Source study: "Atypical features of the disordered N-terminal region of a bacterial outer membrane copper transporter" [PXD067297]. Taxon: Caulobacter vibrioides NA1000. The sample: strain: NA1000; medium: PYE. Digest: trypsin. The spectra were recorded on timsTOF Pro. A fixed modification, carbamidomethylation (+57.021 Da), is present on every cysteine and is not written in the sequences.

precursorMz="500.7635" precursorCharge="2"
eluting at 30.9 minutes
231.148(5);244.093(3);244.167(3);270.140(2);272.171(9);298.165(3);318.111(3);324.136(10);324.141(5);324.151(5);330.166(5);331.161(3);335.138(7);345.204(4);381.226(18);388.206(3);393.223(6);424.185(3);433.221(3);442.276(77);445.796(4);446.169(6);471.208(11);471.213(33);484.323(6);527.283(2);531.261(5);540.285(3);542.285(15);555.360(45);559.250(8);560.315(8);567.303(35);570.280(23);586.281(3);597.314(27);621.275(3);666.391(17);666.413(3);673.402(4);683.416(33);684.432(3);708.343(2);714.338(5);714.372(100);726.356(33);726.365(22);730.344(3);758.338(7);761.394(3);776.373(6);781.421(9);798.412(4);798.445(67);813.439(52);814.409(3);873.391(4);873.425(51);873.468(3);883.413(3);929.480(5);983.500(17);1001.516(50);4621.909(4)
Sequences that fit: {"AMDQLGLPR": 0.99}
Modified residues: none
Calculated mass: 999.5172 Da
Error: -4.7 ppm
Share of listed intensity explained: 31%
Backbone bonds with an ion: 6 of 8
Source protein: Glutamine-dependent NAD(+) synthetase (nadE, A0A0H3CE54)
Measured neutral mass: 999.512 Da
Order not fixed by the main ion series: G6-L7, P8-R9
Matched peaks: {"272.17": "y2 +PR", "442.28": "y4 +GL", "555.36": "y5 +L", "683.42": "y6 +Q", "798.45": "y7 +D", "929.48": "y8 +M", "318.11": "b3 +AMD", "446.17": "b4 +Q", "559.25": "b5 +L", "666.39": "y6-NH3", "781.42": "y7-NH3", "531.26": "a5"}